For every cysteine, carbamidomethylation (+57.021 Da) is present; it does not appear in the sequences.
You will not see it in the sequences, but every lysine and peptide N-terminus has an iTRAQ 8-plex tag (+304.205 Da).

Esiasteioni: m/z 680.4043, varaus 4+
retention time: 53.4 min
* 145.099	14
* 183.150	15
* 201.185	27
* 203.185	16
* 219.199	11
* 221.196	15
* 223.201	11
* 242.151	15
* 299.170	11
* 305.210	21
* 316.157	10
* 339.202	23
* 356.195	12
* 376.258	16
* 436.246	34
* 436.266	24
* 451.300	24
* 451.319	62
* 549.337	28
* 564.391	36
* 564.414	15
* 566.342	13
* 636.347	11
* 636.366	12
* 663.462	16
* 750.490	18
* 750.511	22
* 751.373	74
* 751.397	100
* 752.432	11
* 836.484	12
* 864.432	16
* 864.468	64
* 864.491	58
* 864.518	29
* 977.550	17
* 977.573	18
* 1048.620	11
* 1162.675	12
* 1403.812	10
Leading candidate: MISDLIAGGIQPLQNLSVLK, very high
Formula: C108[13C]14H212N30[15N]2O34S
Calculated mass: 2717.5975 Da
Matched intensity: 50%
Peak annotations:
b4	751.397
y1	451.319
b5	864.491
y2	564.391
b1	436.246
b2	549.337
internal-IQP	339.202
y4	750.511
b6	977.573
y3	663.462
internal-IQ	242.151
a5	836.484
b3	636.366
internal-LQN	356.195
b7	1048.620
internal-GIQ	299.170
b11	1403.812

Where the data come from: The origin of the sample is Felis catus. Conditions of this sample: time: 7 days post-infection. Peptides were produced with trypsin as the protease. The mass spectrometer used for acquisition was TripleTOF 5600.